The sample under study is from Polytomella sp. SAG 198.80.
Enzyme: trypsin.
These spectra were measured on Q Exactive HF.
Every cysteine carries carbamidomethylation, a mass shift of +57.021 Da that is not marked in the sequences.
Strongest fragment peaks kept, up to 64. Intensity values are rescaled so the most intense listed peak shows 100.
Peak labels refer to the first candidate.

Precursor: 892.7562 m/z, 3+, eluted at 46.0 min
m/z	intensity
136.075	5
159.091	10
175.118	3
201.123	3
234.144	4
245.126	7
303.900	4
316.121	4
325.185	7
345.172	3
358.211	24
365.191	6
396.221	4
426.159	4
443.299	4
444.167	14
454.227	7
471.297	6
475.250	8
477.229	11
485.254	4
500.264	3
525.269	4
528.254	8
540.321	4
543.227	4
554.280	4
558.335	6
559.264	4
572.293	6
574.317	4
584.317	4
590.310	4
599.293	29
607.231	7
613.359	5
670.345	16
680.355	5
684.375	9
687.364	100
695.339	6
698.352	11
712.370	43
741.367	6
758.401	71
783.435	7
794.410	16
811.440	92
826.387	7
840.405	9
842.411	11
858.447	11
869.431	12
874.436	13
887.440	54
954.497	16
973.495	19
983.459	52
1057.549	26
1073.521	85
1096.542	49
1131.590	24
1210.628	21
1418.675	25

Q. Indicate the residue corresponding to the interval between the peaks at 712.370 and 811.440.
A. Observed 99.070, residue mass 99.068, matched to valine (V).

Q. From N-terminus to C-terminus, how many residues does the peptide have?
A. It contains 23 residues.

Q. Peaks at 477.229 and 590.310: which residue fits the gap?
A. The gap equals 113.081 and corresponds to leucine or isoleucine (L/I), which has a residue mass of 113.084.

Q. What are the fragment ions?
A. imm. Y 136.075; imm. W 159.091; y2+ 234.144; internal PLN 325.185; y3-H2O+ 345.172; b3+ 365.191; internal APLN 396.221; internal PSGSD 444.167; internal PLNE 454.227; y4+ 477.229; b4+ 528.254; y5-H2O+ 572.293; y5+ 590.310; b5+ 599.293; internal PSGSDY 607.231; y6-NH3+ 670.345; a6+ 684.375; y6+ 687.364; b6-NH3+ 695.339; b6+ 712.370; y7-NH3+ 741.367; y7+ 758.401; b7-NH3+ 794.410; b7+ 811.440; y8-H2O+ 869.431; y8+ 887.440; y9+ 1073.521

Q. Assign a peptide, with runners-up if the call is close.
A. LNHYAIVPSGSDYWWEAPLNESK, probability 99%

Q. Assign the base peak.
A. The ion y6+ accounts for m/z 687.364: the last 6 residues (PLNESK), charge 1+.

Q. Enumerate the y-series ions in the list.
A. y2, y4, y5, y6, y7, y8 and y9.

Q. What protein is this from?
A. GST C-terminal domain-containing protein (PPAR00522_LOCUS15399, A0A7S0VA80, Polytomella parva), residues 338 to 360.